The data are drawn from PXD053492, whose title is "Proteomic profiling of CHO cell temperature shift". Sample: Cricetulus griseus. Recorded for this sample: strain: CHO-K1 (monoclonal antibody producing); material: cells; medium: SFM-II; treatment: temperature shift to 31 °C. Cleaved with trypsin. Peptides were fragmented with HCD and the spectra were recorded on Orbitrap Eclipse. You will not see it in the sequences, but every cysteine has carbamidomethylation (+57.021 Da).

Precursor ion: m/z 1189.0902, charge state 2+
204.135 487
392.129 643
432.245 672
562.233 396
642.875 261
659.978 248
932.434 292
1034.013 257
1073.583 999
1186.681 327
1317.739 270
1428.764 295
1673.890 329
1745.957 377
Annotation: y2+ = 204.135; y4+ = 432.245; y11+ = 1073.583; y12+ = 1186.681; y16+ = 1673.890; b3+ = 392.129; b5+ = 562.233; b9+ = 932.434; y14-NH3+ = 1428.764
Candidate peptides:
1. MMEVAAADIQMLGGSVELVDIGK, 0.90
Formula: C101H173N25O34S3 | Monoisotopic mass: 2376.1739 Da | Mass error: -3.4 ppm | Backbone bonds with an ion: 8 of 22 | Protein's organism: Cricetulus griseus | Neutral mass: 2376.166 Da